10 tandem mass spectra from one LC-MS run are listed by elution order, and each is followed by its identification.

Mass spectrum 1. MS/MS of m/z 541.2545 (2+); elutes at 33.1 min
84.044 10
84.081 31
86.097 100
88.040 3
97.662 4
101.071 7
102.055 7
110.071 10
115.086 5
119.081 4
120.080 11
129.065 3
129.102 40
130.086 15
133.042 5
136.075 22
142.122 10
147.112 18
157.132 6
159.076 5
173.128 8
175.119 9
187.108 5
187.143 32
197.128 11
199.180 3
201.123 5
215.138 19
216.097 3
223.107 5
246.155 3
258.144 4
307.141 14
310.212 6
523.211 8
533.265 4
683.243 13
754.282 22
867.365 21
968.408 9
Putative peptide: ITLAC(cam)SEC(cam)K
Assignment confidence: 99%
Mass error: +0.1 ppm | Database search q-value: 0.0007 | Residues the ladder does not order: S6-E7
Peak assignments: 147.112 = y(1) | 307.141 = y(2) | 523.211 = y(4) | 683.243 = y(5) | 754.282 = y(6) | 867.365 = y(7) | 968.408 = y(8) | 215.138 = b(2) | 129.102 = y(1)-H2O | 130.086 = y(1)-NH3 | 197.128 = b(2)-H2O | 310.212 = b(3)-H2O | 187.143 = a(2) | 84.044 = immonium E-H2O | 84.081 = immonium K-NH3 | 86.097 = immonium L/I | 102.055 = immonium E | 133.042 = immonium C(cam)

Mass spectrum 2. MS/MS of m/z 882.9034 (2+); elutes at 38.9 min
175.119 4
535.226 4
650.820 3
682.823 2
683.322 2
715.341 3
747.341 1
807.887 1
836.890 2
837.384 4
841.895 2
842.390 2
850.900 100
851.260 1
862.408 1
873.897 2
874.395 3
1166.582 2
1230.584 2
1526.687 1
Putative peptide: AAEEGM(ox)AARVVEAC(cam)ER
Assignment confidence: 90%
Mass error: -0.5 ppm | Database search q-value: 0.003 | Residues the ladder does not order: A1-E3, G5-R9, V10-E12, A13-E15
Peak assignments: 175.119 = y(1) | 535.226 = y(4) | 862.408 = y(7) | 682.823 = y(12)^2 | 747.341 = y(13)^2 | 1230.584 = b(12) | 650.820 = y(12)-CH4SO^2 | 715.341 = y(13)-CH4SO^2 | 1166.582 = b(12)-CH4SO | 1526.687 = b(15)-CH4SO | 850.900 = prec-CH4SO^2 | 873.897 = prec-H2O^2 | 874.395 = prec-NH3^2 | 683.322 = y(12)^2 isotope

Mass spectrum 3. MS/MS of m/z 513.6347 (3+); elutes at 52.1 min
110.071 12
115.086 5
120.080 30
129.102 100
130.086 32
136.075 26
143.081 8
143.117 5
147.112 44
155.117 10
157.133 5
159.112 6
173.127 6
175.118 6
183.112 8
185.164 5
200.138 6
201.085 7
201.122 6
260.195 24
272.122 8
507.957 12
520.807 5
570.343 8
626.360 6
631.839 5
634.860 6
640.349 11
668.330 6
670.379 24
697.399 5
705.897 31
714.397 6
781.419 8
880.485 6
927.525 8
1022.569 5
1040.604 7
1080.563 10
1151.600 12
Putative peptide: KAAEVLGRPVEELK
Assignment confidence: 99%
Mass error: -0.3 ppm | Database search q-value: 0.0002 | Residues the ladder does not order: G7-R8, P9-E12
Peak assignments: 147.112 = y(1) | 260.195 = y(2) | 714.397 = y(6) | 927.525 = y(8) | 1040.604 = y(9) | 520.807 = y(9)^2 | 570.343 = y(10)^2 | 634.860 = y(11)^2 | 670.379 = y(12)^2 | 705.897 = y(13)^2 | 200.138 = b(2) | 640.349 = b(12)^2 | 129.102 = y(1)-H2O | 130.086 = y(1)-NH3 | 183.112 = b(2)-NH3 | 631.839 = b(12)-NH3^2 | 507.957 = prec-NH3^3 | 115.086 = AA-CO internal | 143.081 = AA internal | 201.085 = AE internal | 272.122 = AAE internal

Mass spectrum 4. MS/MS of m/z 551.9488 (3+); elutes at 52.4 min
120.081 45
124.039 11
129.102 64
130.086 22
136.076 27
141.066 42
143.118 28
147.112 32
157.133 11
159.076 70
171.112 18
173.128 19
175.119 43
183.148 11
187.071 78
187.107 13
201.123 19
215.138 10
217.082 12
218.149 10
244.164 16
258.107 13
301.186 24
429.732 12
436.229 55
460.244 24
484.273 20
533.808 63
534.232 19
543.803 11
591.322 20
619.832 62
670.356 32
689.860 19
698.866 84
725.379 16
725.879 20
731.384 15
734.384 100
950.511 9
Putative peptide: GEAGTGDVSEAVRHLR
Assignment confidence: 99%
Mass error: +0.9 ppm | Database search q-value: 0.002 | Residues the ladder does not order: G1-E2, S9-L15
Peak assignments: 175.119 = y(1) | 484.273 = y(8)^2 | 533.808 = y(9)^2 | 591.322 = y(10)^2 | 619.832 = y(11)^2 | 670.356 = y(12)^2 | 698.866 = y(13)^2 | 734.384 = y(14)^2 | 187.071 = b(2) | 258.107 = b(3) | 950.511 = y(8)-NH3 | 689.860 = y(13)-H2O^2 | 725.379 = y(14)-H2O^2 | 725.879 = y(14)-NH3^2 | 159.076 = a(2) | 143.118 = AV-CO internal | 171.112 = AV internal | 187.107 = VS internal | 217.082 = SE internal

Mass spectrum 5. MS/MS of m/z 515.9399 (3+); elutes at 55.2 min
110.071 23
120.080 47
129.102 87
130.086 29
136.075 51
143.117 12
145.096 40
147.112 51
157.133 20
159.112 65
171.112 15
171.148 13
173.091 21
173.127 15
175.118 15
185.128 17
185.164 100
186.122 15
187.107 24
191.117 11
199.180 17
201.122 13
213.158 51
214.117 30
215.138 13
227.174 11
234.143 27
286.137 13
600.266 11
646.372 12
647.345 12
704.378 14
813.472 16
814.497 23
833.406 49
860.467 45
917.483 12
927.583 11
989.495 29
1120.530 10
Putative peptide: IVVNMGVGEAARDSK
Assignment confidence: 99%
Mass error: -0.1 ppm | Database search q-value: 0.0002 | Residues the ladder does not order: I1-V2, V3-N4, G6-V7, G8-E9, A10-D13
Peak assignments: 147.112 = y(1) | 234.143 = y(2) | 647.345 = y(6) | 833.406 = y(8) | 989.495 = y(10) | 1120.530 = y(11) | 213.158 = b(2) | 129.102 = y(1)-H2O | 130.086 = y(1)-NH3 | 185.164 = a(2) | 214.117 = GVG internal | 286.137 = VGE internal

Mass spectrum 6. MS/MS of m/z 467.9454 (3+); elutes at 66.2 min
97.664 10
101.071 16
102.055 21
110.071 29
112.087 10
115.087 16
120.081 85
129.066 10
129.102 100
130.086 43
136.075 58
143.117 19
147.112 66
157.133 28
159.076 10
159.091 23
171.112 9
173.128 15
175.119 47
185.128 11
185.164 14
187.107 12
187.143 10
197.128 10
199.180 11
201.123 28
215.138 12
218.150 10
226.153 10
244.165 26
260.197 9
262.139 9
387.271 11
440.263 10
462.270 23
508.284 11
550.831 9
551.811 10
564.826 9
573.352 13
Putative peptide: RQFRQLWIVR
Assignment confidence: 90%
Mass error: -0.7 ppm | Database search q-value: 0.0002 | Residues the ladder does not order: R1-L6
Peak assignments: 175.119 = y(1) | 387.271 = y(3) | 573.352 = y(4) | 508.284 = b(7)^2 | 564.826 = b(8)^2 | 462.270 = prec-NH3^3 | 101.071 = immonium Q | 112.087 = immonium R-NH3 | 120.081 = immonium F | 159.091 = immonium W

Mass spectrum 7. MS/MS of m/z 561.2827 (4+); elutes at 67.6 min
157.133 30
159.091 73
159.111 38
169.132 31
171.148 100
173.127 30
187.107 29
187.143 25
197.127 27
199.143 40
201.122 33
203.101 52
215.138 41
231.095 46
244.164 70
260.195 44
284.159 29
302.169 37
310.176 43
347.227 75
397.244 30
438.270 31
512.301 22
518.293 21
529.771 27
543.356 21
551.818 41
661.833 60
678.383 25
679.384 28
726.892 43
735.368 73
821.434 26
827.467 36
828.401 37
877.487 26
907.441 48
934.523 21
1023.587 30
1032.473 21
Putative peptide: VVTESAWFAARPSGTEDKYK
Assignment confidence: 90%
Mass error: -2.2 ppm | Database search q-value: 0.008 | Residues the ladder does not order: T3-E4, S5-A6, A9-D17, Y19-K20
Peak assignments: 310.176 = y(2) | 438.270 = y(3) | 661.833 = y(12)^2 | 735.368 = y(13)^2 | 828.401 = y(14)^2 | 907.441 = y(16)^2 | 199.143 = b(2) | 171.148 = a(2) | 159.091 = immonium W

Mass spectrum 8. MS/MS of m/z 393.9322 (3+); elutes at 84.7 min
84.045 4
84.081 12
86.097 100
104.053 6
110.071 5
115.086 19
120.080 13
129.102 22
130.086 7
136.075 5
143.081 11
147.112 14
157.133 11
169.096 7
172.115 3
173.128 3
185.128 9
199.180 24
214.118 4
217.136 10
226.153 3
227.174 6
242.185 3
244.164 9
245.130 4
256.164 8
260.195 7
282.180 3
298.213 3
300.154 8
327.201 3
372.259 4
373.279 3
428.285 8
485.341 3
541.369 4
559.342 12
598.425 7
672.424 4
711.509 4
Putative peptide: AALAAAILLKPK
Assignment confidence: 99%
Mass error: -0.3 ppm | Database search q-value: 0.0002 | Residues the ladder does not order: none
Peak assignments: 147.112 = y(1) | 244.164 = y(2) | 372.259 = y(3) | 485.341 = y(4) | 598.425 = y(5) | 711.509 = y(6) | 143.081 = b(2) | 256.164 = b(3) | 327.201 = b(4) | 129.102 = y(1)-H2O | 130.086 = y(1)-NH3 | 226.153 = y(2)-H2O | 115.086 = a(2) | 157.133 = AL-CO internal | 185.128 = AL internal | 199.180 = IL-CO internal | 214.118 = AAA internal | 227.174 = IL internal | 242.185 = LK internal | 298.213 = AIL internal | 84.081 = immonium K-NH3 | 86.097 = immonium L/I

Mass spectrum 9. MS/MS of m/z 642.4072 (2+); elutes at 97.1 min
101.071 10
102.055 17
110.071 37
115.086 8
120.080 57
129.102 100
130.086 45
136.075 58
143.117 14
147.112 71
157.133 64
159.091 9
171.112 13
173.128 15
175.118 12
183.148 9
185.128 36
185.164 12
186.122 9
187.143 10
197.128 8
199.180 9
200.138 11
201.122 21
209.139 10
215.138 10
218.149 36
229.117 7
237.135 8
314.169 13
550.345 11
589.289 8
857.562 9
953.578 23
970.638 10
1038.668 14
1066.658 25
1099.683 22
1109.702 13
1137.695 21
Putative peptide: AIELLRISGLAK
Assignment confidence: 99%
Mass error: +2.0 ppm | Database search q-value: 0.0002 | Residues the ladder does not order: A1-I2, L4-G9
Peak assignments: 147.112 = y(1) | 218.149 = y(2) | 970.638 = y(9) | 1099.683 = y(10) | 550.345 = y(10)^2 | 185.128 = b(2) | 314.169 = b(3) | 953.578 = b(9) | 1066.658 = b(10) | 1137.695 = b(11) | 129.102 = y(1)-H2O | 130.086 = y(1)-NH3 | 200.138 = y(2)-H2O | 201.122 = y(2)-NH3 | 157.133 = a(2) | 1038.668 = a(10) | 1109.702 = a(11) | 143.117 = GL-CO internal | 171.112 = GL internal | 102.055 = immonium E

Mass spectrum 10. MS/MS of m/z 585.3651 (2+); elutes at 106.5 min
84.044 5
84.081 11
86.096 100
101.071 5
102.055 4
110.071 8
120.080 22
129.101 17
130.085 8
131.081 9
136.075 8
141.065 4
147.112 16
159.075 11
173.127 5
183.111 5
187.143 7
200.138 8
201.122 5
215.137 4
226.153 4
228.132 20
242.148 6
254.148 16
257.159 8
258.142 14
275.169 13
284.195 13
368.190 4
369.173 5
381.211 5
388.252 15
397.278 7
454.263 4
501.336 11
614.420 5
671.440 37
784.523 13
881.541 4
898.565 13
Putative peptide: GTLNLGLLLQK
Assignment confidence: 99%
Mass error: -2.0 ppm | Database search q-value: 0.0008 | Residues the ladder does not order: G1-T2
Peak assignments: 147.112 = y(1) | 275.169 = y(2) | 388.252 = y(3) | 501.336 = y(4) | 614.420 = y(5) | 671.440 = y(6) | 784.523 = y(7) | 898.565 = y(8) | 159.075 = b(2) | 129.101 = y(1)-H2O | 130.085 = y(1)-NH3 | 257.159 = y(2)-H2O | 258.142 = y(2)-NH3 | 881.541 = y(8)-NH3 | 141.065 = b(2)-H2O | 254.148 = b(3)-H2O | 368.190 = b(4)-H2O | 369.173 = b(4)-NH3 | 131.081 = a(2) | 187.143 = TL-CO internal | 200.138 = LN-CO internal | 215.137 = TL internal | 228.132 = LN internal | 242.148 = LQ internal | 284.195 = LGL internal | 397.278 = LGLL internal | 84.044 = immonium Q-NH3 | 84.081 = immonium K-NH3 | 86.096 = immonium L/I | 101.071 = immonium Q

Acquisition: The sample: organism: Homo sapiens; material: dental calculus (archaeological). Protease for the digest: trypsin. Data were collected with HCD fragmentation on Q Exactive Plus.